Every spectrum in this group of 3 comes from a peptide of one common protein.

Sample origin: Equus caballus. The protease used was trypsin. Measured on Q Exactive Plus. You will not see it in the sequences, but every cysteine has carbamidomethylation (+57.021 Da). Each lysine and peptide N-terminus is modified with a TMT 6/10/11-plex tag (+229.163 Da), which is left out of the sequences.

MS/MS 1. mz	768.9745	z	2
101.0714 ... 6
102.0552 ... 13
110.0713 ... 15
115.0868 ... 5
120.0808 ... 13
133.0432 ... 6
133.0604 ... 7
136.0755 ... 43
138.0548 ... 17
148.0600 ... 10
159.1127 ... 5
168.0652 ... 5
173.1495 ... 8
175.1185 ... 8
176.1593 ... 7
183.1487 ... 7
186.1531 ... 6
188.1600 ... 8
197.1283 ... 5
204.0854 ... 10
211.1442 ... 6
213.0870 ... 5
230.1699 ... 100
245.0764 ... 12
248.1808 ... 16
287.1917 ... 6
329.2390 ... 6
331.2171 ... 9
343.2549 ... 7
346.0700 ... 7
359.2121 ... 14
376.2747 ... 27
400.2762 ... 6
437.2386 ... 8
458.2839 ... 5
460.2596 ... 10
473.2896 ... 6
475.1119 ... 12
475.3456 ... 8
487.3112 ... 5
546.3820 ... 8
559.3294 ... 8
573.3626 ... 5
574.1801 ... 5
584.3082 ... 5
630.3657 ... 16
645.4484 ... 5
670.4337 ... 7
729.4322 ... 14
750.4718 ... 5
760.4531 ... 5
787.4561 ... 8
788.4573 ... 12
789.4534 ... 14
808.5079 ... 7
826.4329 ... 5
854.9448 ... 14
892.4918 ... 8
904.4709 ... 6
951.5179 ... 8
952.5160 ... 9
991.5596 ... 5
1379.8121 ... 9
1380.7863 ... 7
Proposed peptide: ETVAVYVAVK
Assignment confidence: 0.99
Lower-ranked matches: -
Ion assignments:
mz,ion
102.0552,imm E
136.0755,imm Y
230.1699,cleaved tag
331.2171,a1
359.2121,b1
376.2747,y1
460.2596,b2
475.3456,y2
546.3820,y3
559.3294,b3
630.3657,b4
645.4484,y4
729.4322,b5
760.4531,precursor-NH3++
808.5079,y5
892.4918,b6
991.5596,b7

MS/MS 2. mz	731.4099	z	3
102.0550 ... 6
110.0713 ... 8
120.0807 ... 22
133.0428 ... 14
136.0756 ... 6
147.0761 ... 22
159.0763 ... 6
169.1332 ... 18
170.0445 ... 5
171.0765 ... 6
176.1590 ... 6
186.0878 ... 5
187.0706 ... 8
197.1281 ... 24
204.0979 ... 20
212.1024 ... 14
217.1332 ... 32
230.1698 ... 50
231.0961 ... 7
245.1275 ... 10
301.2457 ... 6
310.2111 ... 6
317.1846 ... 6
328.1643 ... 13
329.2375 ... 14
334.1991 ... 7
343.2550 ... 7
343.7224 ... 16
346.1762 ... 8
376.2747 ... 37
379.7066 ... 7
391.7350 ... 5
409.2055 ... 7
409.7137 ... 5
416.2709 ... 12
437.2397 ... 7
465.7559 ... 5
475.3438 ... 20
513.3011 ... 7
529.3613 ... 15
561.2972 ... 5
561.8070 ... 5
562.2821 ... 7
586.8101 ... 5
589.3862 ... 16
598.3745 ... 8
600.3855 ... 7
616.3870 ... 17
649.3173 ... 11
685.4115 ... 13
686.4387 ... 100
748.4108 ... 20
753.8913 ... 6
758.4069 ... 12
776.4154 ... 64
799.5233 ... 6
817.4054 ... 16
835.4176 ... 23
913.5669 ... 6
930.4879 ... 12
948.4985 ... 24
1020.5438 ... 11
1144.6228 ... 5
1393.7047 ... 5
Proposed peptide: VSISCPFTSANLPNVK
Assignment confidence: 0.99
Lower-ranked matches: -
Ion assignments:
mz,ion
120.0807,imm F
133.0428,imm C(cam)
159.0763,int. SA
186.0878,int. AN
212.1024,int. PN
217.1332,int. PF-CO
230.1698,cleaved tag
245.1275,int. PF
301.2457,a1
328.1643,int. PFT-H2O
329.2375,b1
343.7224,y4++
346.1762,int. PFT
376.2747,y1
416.2709,b2
475.3438,y2
589.3862,y3
598.3745,b4-H2O
616.3870,b4
686.4387,y4
758.4069,b5-H2O
776.4154,b5
799.5233,y5
913.5669,y6
1020.5438,b7
1393.7047,b11

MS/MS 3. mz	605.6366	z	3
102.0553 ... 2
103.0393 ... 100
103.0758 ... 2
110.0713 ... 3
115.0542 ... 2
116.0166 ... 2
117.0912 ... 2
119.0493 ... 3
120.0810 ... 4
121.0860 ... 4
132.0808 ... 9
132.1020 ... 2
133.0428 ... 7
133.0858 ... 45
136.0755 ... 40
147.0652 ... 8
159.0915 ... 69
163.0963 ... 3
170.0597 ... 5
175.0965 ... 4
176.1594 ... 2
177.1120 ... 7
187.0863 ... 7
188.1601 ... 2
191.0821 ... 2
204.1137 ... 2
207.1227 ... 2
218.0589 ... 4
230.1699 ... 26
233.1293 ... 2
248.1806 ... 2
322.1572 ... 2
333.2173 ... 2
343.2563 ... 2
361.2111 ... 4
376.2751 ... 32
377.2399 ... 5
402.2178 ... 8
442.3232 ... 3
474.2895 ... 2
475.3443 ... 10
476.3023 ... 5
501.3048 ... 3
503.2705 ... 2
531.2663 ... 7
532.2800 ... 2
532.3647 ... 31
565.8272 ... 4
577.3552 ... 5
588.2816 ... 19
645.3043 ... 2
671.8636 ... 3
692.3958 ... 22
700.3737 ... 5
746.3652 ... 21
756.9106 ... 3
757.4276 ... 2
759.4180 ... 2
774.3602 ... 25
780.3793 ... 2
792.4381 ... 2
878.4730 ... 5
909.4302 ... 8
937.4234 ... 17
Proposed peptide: GDEGWYWCGVK
Assignment confidence: 0.99
Lower-ranked matches: -
Ion assignments:
mz,ion
102.0553,imm E
133.0428,imm C(cam)
136.0755,imm Y
159.0915,imm W
218.0589,int. CG
230.1699,cleaved tag
376.2751,y1
402.2178,b2
475.3443,y2
503.2705,a3
532.3647,y3
588.2816,b4
692.3958,y4
746.3652,a5
774.3602,b5
878.4730,y5
909.4302,a6
937.4234,b6

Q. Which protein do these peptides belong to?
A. Polymeric immunoglobulin receptor (PIGR, A0A9L0T780).

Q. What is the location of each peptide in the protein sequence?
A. VSISCPFTSANLPNVK (248-263), GDEGWYWCGVK (639-649), ETVAVYVAVK (656-665).

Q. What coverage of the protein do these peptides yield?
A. 4% coverage, from 37 of 862 residues.